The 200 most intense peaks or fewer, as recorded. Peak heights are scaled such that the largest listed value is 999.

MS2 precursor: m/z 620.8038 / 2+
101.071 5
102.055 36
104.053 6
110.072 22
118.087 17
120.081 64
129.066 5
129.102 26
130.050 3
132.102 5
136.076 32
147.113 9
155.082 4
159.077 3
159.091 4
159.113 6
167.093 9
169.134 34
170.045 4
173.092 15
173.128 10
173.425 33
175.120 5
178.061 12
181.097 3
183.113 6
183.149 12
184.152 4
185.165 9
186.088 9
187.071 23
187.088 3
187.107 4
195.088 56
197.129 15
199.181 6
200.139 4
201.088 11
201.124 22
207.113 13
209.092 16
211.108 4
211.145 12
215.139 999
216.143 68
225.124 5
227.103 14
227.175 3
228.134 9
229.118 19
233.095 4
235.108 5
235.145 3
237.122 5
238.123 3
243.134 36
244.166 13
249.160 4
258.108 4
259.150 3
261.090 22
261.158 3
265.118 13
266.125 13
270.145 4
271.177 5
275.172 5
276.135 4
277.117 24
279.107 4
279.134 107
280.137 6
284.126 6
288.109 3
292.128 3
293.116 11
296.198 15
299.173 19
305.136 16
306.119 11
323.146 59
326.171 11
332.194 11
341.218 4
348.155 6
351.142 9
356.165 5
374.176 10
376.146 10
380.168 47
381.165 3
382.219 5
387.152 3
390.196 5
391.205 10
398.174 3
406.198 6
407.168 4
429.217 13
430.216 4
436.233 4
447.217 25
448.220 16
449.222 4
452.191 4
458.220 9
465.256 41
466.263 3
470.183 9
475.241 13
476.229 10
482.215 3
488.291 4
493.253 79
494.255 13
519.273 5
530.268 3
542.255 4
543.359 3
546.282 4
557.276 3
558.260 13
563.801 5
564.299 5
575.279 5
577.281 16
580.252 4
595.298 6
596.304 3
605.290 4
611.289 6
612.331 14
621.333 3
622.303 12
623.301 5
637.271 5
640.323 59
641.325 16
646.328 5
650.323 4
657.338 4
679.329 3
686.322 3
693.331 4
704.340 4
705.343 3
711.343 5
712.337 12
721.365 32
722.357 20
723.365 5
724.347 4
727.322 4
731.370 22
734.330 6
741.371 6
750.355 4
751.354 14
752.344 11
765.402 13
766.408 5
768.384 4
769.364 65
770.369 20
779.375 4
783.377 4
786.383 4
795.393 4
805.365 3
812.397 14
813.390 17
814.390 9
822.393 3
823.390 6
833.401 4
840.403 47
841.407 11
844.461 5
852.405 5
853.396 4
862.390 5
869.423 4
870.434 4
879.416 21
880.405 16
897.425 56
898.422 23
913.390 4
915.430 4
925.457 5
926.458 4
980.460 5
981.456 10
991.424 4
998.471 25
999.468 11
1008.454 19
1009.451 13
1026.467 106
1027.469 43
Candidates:
1. GHQGLFEAGEPV (almost certain, 99%)
Calculated monoisotopic mass: 1239.5884 Da
Intensity explained: 66%
Cleavages seen: 10 of 11
Precursor neutral mass: 1239.593 Da
Order taken from the database: G1-H2
Matched peaks:
* 215.14 = y2
* 1026.47 = b10
* 493.25 = b5
* 216.14 = y2 M+1
* 769.36 = b7
* 120.08 = immonium F
* 323.15 = b3
* 640.32 = b6
* 195.09 = b2
* 897.43 = b9
* 380.17 = b4
* 840.40 = b8
* 1027.47 = b10 M+1
* 465.26 = a5
* 102.06 = immonium E
* 998.47 = a10
* 277.12 = internal FE
* 187.07 = internal GE
* 898.42 = b9 M+1
* 110.07 = immonium H
* 879.42 = b9-H2O
* 770.37 = b7 M+1
* 1008.45 = b10-H2O
* 299.17 = internal QGL
* 118.09 = y1
* 641.33 = b6 M+1
* 209.09 = internal EP-H2O
* 880.41 = b9-NH3
* 305.14 = b3-H2O
* 197.13 = y2-H2O
* 173.09 = internal EA-CO
* 612.33 = a6
* 751.35 = b7-H2O
* 227.10 = internal EP
* 1009.45 = b10-H2O M+1
* 475.24 = b5-H2O
* 494.26 = b5 M+1
* 266.13 = internal HQ
* 999.47 = a10 M+1
* 841.41 = b8 M+1
* 752.34 = b7-NH3
* 306.12 = b3-NH3
* 201.09 = internal EA
* 326.17 = y3-H2O
* 476.23 = b5-NH3
* 186.09 = internal QG
* 167.09 = a2
* 348.16 = internal FEA
* 741.37 = a7
* 284.13 = internal GEP
* 129.07 = internal AG
* 101.07 = immonium Q
* 869.42 = a9
* 870.43 = a9 M+1
* 436.23 = internal HQGL
* 258.11 = internal EAG
* 466.26 = a5 M+1
* 387.15 = internal EAGE
* 822.39 = b8-H2O
* 159.08 = internal GE-CO

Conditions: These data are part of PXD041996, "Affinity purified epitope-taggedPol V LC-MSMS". The biological material was derived from Arabidopsis thaliana. Proteins were subjected to digestion with trypsin. Mass spectrometer Q Exactive, fragmentation HCD.